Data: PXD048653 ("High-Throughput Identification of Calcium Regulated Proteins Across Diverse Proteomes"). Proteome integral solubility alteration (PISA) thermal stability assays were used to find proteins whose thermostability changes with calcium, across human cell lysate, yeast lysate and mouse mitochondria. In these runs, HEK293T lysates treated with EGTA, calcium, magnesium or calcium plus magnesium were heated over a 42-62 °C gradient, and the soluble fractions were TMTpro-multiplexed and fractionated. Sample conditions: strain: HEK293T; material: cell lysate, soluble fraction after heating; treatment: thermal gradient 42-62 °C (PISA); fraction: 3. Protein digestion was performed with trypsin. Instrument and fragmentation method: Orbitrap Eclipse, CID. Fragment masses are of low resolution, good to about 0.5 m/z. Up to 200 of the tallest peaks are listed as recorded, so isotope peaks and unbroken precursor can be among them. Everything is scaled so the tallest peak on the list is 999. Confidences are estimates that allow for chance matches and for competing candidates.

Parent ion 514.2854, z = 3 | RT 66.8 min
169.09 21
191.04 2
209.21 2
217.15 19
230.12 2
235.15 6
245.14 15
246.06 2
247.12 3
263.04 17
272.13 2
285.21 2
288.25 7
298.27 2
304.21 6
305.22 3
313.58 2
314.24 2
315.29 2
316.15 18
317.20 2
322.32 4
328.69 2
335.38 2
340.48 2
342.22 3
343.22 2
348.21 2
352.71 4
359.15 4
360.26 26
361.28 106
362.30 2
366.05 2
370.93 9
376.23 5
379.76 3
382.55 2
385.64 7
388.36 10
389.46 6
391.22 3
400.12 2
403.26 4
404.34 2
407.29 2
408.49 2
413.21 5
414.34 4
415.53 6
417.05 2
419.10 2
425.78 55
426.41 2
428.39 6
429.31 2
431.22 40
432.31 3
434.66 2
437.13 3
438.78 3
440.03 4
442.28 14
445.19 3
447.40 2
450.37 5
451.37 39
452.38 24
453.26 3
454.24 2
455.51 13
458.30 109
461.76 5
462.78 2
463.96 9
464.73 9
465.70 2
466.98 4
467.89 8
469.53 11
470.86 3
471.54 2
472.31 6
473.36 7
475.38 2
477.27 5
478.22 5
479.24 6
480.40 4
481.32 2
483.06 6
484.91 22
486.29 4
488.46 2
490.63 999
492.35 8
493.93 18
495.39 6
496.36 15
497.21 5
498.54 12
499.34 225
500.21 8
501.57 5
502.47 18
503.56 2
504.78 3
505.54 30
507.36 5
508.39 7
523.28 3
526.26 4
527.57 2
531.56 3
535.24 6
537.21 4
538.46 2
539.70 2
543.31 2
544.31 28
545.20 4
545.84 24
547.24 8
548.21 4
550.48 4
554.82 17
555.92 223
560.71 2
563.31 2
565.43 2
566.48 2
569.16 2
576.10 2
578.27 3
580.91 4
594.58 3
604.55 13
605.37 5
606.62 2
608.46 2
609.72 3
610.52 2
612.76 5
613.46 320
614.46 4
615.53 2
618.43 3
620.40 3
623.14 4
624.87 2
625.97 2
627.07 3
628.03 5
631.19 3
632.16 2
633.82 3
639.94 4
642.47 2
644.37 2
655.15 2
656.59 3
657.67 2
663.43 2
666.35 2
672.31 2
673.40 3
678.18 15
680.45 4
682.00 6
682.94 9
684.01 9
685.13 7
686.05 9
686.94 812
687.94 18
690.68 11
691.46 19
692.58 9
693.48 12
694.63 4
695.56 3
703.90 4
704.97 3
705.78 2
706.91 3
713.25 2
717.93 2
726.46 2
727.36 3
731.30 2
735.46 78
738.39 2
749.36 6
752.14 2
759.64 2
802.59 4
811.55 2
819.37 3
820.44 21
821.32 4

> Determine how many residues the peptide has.
The peptide is 10 residues long.

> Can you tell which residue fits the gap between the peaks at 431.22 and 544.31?
Delta = 113.09; match: leucine or isoleucine (L/I) (residue mass 113.08).

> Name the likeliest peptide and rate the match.
APFDLFENRK[+304.2071]
Conf.: 99%

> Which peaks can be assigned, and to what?
m/z 169.09: b2
m/z 361.28: y3^2
m/z 425.78: y4^2
m/z 431.22: b4
m/z 432.31: b4 13C
m/z 451.37: y1
m/z 458.30: y8^3
m/z 490.63: y9^3
m/z 499.34: y5^2
m/z 544.31: b5
m/z 545.20: b5 13C
m/z 545.84: b9^2
m/z 555.92: y6^2
m/z 613.46: y7^2
m/z 686.94: y8^2
m/z 735.46: y9^2
m/z 820.44: b7
m/z 821.32: b7 13C

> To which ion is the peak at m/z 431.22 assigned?
What appears at m/z 431.22 is b4, namely the first 4 residues (APFD), charge 1+.

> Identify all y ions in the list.
y1, y3, y4, y5, y6, y7, y8 and y9.

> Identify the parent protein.
Heat shock protein HSP 90-alpha (HSP90AA1, P07900), residues 347 to 356.